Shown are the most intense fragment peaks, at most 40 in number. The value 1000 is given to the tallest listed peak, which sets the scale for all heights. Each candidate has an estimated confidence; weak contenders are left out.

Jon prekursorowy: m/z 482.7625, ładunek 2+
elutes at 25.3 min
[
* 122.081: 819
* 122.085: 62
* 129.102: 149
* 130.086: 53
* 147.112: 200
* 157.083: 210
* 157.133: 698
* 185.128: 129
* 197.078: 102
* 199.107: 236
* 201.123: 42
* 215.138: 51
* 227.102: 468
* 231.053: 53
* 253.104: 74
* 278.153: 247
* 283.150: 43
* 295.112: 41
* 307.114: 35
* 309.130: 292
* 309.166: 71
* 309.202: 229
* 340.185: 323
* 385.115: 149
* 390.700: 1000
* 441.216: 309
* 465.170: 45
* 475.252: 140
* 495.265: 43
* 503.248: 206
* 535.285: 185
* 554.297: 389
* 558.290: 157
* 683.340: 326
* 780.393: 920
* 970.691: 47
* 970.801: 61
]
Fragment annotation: y1 +K at 147.112 | y2 +M at 278.153 | y3 +Y at 441.216 | y4 +I at 554.297 | y5 +E at 683.340 | y6 +P at 780.393 | y6²⁺ at 390.700 | b2 +AI at 185.128 | y1-H2O at 129.102 | y1-NH3 at 130.086 | a2 at 157.133 | int(PE-CO) at 199.107 | int(PE) at 227.102 | int(YM) at 295.112 | int(IPE) at 340.185 | int(PEIY) at 503.248
Peptide call: AIPEIYMK [99%]
Formula: C45H73N9O12S
Precursor error: +0.5 ppm
Share of listed intensity explained: 66%
Source protein: Ribosomal protein L7 (SS50377_17199, V6LF62)
Protein positions: 2-9

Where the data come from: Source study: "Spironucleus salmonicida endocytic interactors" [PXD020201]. The sample was sourced from Spironucleus salmonicida. Experimental condition: extract: native anti-HA co-immunoprecipitation eluate. Protein cleavage by trypsin. These spectra were measured on Orbitrap Fusion Lumos.